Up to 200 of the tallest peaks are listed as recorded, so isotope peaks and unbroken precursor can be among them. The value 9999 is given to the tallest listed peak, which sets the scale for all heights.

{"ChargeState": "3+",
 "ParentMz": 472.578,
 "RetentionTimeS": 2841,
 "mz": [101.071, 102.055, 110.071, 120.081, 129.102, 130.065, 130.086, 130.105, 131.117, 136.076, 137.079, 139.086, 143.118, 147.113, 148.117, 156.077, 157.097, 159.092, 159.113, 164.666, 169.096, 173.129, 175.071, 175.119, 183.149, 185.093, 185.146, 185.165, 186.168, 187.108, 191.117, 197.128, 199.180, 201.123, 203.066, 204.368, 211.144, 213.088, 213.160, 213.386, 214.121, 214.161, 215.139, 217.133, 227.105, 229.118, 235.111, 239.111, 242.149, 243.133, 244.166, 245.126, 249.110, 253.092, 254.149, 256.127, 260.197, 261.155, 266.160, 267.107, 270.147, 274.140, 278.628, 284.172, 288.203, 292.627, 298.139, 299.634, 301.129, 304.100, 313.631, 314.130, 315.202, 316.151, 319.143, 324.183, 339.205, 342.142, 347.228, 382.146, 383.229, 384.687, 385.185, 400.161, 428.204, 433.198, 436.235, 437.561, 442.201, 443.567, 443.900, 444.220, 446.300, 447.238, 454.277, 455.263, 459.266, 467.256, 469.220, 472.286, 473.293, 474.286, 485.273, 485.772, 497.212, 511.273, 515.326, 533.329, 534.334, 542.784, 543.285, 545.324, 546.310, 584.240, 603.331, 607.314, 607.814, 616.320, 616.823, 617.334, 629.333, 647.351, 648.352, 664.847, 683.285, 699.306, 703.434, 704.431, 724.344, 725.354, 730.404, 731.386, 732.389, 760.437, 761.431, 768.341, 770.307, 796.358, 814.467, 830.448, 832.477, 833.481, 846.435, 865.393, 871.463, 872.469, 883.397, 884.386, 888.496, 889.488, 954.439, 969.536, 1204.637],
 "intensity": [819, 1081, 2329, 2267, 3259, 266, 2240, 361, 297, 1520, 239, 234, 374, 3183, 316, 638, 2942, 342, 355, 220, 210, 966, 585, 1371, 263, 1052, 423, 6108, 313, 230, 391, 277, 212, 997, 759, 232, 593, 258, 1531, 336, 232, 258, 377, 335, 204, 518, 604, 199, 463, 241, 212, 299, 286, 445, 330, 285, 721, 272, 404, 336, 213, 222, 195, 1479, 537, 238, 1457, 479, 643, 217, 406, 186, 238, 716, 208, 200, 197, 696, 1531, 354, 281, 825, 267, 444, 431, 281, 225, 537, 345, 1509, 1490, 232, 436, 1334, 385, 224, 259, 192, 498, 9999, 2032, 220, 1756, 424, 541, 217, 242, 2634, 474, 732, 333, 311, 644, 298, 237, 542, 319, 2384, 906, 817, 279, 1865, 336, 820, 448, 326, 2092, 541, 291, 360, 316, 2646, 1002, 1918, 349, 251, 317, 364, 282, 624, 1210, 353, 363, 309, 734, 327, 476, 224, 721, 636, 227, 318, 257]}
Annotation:
102.055  imm E
110.071  imm H
120.081  imm F
129.102  y1-H2O
130.086  y1-NH3
130.105  y1-H2O isotope
147.113  y1
148.117  y1 isotope
157.097  a2
185.093  b2
215.139  y4-NH3++
256.127  int(SVS-H2O)
260.197  y2
274.140  int(SVS)
292.627  b5++
347.228  y3
400.161  int(FDH)
433.198  b8-H2O++
442.201  b8++
443.567  y12+++
443.900  y12+++ isotope
446.300  y4
485.273  y9++
485.772  y9++ isotope
497.212  int(PFDH)
533.329  y5
534.334  y5 isotope
542.784  y10++
543.285  y10++ isotope
584.240  b5
607.314  y11-H2O++
607.814  y11-H2O++ isotope
616.320  y11++
616.823  y11++ isotope
664.847  y12++
703.434  y7
770.307  b7
814.467  y8-H2O
832.477  y8
833.481  y8 isotope
865.393  b8-H2O
883.397  b8
969.536  y9
Putative IDs:
* SPFDHEGISVSIK - 99%
PTMs: none
Elemental formula: C63H98N16O21
Explained intensity: 38%
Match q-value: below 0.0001
Neutral mass: 1414.712 Da
Stretches of unproven order: none

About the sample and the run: Taxon: Maribacter sp. MAR_2009_72. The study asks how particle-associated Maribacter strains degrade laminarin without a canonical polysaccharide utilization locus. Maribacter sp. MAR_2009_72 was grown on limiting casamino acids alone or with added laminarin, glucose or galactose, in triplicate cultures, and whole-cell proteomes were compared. The proteins had been digested by trypsin. Instrument: Q Exactive HF (fragmentation by HCD).